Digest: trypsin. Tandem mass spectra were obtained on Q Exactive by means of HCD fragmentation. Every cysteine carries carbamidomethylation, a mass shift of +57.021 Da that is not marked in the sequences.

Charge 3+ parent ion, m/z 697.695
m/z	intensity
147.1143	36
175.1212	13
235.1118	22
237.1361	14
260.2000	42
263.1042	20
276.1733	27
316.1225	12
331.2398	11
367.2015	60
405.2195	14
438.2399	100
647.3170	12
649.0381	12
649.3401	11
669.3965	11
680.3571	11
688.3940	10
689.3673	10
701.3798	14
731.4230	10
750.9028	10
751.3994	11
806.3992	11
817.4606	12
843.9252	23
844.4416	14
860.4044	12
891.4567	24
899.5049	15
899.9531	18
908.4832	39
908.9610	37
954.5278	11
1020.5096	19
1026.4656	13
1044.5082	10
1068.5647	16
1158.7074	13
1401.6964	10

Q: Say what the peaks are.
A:
y2 260.2000
y1 147.1143
b2 276.1733
y15 2+ 843.9252
y16-NH3 2+ 899.9531
y9 1068.5647
b3 405.2195
y7 817.4606
y13 2+ 13C 751.3994
y8 954.5278
y14-H2O 2+ 806.3992
y12 1401.6964
y13 2+ 750.9028

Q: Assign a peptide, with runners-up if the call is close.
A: FKEGEVTTMNHEDLSLLK
How sure: 0.99

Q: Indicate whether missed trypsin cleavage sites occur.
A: 1: after K2.